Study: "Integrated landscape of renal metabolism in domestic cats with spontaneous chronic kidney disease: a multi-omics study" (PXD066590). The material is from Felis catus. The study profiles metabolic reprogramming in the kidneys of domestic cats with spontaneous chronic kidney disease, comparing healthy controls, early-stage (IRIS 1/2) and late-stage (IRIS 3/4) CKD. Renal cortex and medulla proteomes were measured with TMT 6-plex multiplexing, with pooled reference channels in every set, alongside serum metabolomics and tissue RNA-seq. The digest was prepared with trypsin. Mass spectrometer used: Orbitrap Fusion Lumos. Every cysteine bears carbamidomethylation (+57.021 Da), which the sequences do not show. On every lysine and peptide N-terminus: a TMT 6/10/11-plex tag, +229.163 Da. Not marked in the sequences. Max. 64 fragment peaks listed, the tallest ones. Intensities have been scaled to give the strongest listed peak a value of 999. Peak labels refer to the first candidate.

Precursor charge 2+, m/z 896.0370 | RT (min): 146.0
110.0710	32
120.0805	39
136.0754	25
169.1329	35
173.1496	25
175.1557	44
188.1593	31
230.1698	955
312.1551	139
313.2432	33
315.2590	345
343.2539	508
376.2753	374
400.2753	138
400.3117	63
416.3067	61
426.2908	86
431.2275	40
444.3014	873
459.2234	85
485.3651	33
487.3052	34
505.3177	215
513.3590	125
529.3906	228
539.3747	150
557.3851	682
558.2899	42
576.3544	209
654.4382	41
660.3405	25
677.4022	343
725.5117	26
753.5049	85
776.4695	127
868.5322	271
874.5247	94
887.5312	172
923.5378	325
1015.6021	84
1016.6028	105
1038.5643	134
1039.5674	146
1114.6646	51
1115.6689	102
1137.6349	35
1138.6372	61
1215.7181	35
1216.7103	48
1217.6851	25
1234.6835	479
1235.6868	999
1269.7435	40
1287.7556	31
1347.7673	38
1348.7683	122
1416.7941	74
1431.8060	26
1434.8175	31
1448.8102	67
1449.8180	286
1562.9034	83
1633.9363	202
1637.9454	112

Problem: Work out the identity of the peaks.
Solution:
imm. F 120.0805
intact tag 230.1698
internal-PVD 312.1551
a1 315.2590
b1 343.2539
y1 376.2753
a2 416.3067
b2-H2O 426.2908
b2 444.3014
internal-PVDF 459.2234
y2-H2O 487.3052
y2 505.3177
a3 529.3906
b3-H2O 539.3747
b3 557.3851
internal-PVDFV 558.2899
y3 576.3544
b4 654.4382
y4 677.4022
a5 725.5117
b5 753.5049
y5 776.4695
b6 868.5322
y6 923.5378
b7 1015.6021
b7 iso1 1016.6028
y7 1038.5643
y7 iso1 1039.5674
b8 1114.6646
y8 1137.6349
b9 1215.7181
y9 1234.6835
y10 1347.7673
y11 1448.8102

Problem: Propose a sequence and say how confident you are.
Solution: {"ITLPVDFVTAEK": "99%"}

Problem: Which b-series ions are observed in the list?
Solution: b1, b2, b3, b4, b5, b6, b7, b8 and b9.

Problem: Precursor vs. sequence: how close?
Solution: From the calculated m/z, 896.0370, an error of 0.0 ppm follows.